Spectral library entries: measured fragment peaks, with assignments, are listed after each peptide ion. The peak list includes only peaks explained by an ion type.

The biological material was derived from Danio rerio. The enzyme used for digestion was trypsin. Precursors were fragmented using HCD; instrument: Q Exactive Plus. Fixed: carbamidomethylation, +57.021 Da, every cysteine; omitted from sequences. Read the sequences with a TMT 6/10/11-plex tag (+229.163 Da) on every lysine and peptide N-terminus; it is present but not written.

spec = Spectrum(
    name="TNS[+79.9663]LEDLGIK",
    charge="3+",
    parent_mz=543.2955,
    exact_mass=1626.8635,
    data={102.055: (127, "E immonium"), 143.117: (92, "LG-CO internal"), 171.112: (27, "LG internal"), 201.122: (123, "DL-CO internal"), 227.064: (58, "ED-H2O internal"), 229.117: (23, "DL internal"), 230.169: (248, "whole tag"), 245.075: (54, "ED internal"), 286.137: (51, "DLG internal"), 303.219: (24, "a1"), 331.215: (68, "b1"), 376.273: (934, "y1"), 445.257: (85, "b2"), 489.357: (356, "y2"), 514.278: (286, "b3-H3PO4"), 546.378: (999, "y3"), 627.362: (359, "b4-H3PO4"), 659.461: (107, "y4"), 756.401: (95, "b5-H3PO4"), 774.485: (99, "y5"), 854.378: (65, "b5"), 871.430: (411, "b6-H3PO4"), 951.400: (41, "b6-H2O"), 969.407: (323, "b6"), 1041.531: (58, "b8-H3PO4"), 1139.508: (34, "b8")}
)
Assignment confidence: 0.99